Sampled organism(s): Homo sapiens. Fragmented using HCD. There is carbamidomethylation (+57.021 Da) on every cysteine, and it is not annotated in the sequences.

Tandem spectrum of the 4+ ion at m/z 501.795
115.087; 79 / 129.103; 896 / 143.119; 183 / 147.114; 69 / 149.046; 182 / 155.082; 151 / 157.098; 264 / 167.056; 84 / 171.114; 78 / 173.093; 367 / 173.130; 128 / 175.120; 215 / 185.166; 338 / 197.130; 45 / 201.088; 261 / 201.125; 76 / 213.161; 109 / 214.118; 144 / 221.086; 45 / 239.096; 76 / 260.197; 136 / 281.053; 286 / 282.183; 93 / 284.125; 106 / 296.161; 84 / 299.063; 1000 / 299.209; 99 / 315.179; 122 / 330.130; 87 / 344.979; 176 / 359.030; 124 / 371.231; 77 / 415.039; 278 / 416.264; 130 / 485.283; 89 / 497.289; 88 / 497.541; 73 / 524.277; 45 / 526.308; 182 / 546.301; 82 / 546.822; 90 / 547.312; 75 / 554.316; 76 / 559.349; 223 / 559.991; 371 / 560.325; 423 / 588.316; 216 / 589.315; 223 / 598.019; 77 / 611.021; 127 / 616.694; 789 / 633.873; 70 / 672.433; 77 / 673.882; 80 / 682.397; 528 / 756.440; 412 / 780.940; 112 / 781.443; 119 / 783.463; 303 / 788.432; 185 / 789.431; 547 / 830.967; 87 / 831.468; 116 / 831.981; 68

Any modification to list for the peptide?
Nope.

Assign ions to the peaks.
175.120: y1, 546.301: y5, 756.440: y7, 633.873: y12(2+), 682.397: y13(2+), 526.308: y15(3+), 559.991: y16(3+), 616.694: y18(3+), 157.098: b2, 214.118: b3, 673.882: y13-NH3(2+), 830.967: y16-NH3(2+), 129.103: a2, 497.289: parent-H2O(4+), 497.541: parent-NH3(4+), 315.179: TGR internal, 371.231: VGLT internal, 560.325: y16(3+)+i, 831.468: y16-NH3(2+)+i

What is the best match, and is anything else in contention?
  GVGLTGRPPSGIRPLSGNIR, secure

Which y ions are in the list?
y1, y5, y7, y12, y13, y15, y16 and y18.

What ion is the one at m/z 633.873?
m/z 633.873: y12(2+), the last 12 residues (PSGIRPLSGNIR), charge 2+.